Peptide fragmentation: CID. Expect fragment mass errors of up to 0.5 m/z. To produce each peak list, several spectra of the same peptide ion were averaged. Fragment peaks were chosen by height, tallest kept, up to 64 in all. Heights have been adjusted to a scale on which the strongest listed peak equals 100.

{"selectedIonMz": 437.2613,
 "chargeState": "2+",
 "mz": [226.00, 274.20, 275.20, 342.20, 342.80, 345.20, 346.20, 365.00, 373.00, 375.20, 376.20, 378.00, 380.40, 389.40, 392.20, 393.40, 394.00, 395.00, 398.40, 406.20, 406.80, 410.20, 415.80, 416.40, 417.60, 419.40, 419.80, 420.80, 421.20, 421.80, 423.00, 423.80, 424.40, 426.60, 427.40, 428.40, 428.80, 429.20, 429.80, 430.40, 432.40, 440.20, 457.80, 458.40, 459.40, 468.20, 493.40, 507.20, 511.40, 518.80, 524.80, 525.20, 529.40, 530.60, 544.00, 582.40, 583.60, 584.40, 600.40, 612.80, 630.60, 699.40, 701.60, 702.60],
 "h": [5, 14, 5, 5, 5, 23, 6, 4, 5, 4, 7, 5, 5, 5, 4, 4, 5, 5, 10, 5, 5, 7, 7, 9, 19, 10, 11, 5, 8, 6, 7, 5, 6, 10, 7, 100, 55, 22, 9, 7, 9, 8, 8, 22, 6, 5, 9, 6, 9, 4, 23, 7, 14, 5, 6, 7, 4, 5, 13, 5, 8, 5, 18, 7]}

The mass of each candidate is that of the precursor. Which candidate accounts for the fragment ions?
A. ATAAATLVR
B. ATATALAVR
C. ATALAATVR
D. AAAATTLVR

ATATALAVR, listed as B. The number of matched b and y ions is 5 for A, 9 for B, 7 for C and 3 for D.

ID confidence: 99%
Peak assignments:
428.40	parent-H2O++
345.20	y3 or b4
458.40	y4
701.60	y7
274.20	y2
529.40	y5 or b6
600.40	b7
398.40	b5-H2O
416.40	b5
511.40	b6-H2O
702.60	y7 isotope
582.40	b7-H2O
459.40	y4 isotope
699.40	b8